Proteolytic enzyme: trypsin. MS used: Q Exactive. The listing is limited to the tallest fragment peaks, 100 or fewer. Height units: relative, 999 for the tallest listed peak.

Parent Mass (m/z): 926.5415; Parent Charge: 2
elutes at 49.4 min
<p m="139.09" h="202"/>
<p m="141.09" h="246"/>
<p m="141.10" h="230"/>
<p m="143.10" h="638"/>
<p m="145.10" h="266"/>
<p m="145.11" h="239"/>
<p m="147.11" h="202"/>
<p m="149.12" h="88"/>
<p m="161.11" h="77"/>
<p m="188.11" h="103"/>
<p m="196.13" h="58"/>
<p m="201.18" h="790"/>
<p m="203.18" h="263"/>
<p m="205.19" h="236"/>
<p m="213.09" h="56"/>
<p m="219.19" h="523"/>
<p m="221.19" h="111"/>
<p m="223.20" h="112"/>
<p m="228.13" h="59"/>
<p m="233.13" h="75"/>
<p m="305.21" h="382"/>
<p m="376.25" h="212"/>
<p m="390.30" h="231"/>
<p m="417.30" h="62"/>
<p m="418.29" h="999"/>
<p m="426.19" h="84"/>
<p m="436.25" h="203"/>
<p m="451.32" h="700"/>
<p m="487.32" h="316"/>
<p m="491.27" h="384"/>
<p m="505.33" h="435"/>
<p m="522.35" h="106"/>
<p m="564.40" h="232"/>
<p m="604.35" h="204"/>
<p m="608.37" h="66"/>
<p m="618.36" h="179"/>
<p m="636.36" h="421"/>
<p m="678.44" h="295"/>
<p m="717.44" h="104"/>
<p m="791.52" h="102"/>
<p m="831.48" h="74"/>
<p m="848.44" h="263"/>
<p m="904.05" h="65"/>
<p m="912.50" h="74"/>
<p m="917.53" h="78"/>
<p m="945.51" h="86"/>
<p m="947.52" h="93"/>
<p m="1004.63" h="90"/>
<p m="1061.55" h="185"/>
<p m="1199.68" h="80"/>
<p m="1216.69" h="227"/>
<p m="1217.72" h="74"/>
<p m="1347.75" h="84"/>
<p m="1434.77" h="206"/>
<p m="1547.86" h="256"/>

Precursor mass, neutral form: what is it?
Neutral mass = 2 × (m/z − 1.00728) = 1851.068 Da.

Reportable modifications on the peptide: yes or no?
Yes, as follows: an iTRAQ 8-plex tag on the N-terminus and an iTRAQ 8-plex tag on K11.

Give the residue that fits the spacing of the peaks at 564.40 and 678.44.
They sit 114.04 apart, and that matches asparagine (N) (residue mass 114.04).

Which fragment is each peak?
418.29 is b1, 451.32 is y1, 505.33 is b2, 636.36 is b3, 305.21 is tag ion, 487.32 is b2-H2O, 678.44 is y3, 848.44 is b5, 564.40 is y2, 390.30 is a1, 1434.77 is y10, 1061.55 is b7, 618.36 is b3-H2O, 791.52 is y4, 1004.63 is y6, 426.19 is PDVN internal, 1347.75 is y9, 1199.68 is y8-NH3, 917.53 is parent-H2O(2+), 608.37 is a3, 228.13 is NL internal, 213.09 is PD internal

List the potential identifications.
{"(+304.21)-ISMPDVNLNLK(+304.21)": "99%"}

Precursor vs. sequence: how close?
Calculated m/z: 926.5447; error: -3.5 ppm.

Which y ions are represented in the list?
y1, y2, y3, y4, y6, y9 and y10.